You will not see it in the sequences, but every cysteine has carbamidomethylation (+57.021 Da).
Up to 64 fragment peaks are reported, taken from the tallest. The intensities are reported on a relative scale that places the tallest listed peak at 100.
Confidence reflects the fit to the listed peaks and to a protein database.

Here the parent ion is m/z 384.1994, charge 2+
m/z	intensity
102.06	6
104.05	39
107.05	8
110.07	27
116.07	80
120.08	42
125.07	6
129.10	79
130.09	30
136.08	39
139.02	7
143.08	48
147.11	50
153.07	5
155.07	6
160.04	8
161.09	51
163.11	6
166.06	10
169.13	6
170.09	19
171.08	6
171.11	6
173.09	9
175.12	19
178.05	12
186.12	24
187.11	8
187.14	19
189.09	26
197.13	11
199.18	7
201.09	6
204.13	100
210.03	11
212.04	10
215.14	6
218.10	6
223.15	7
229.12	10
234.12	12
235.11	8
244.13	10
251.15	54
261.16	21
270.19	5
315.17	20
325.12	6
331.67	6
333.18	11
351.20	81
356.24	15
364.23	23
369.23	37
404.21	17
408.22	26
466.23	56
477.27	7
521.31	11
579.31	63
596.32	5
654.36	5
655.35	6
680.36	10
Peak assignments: y1 (147.11), y2 (204.13), y3 (351.20), y4 (466.23), y5 (579.31), y6 (680.36), b2 (189.09), y1-H2O (129.10), y1-NH3 (130.09), y2-H2O (186.12), y2-NH3 (187.11), b2-H2O (171.08), a2 (161.09), imm F (120.08)
Shortlist:
* STLDFGK 99%
Modifications: none
Formula: C34H54N8O12
Monoisotopic mass: 766.3861 Da
Precursor error: -2.4 ppm
Explained intensity: 45%
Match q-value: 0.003
From protein: Patatin-like phospholipase domain-containing protein 7 (PNPLA7, Q6ZV29)
Location: 1179-1185
Neutral mass: 766.384 Da

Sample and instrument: The proteins underwent trypsin digestion. The spectra come from Q Exactive, and fragmentation was by HCD.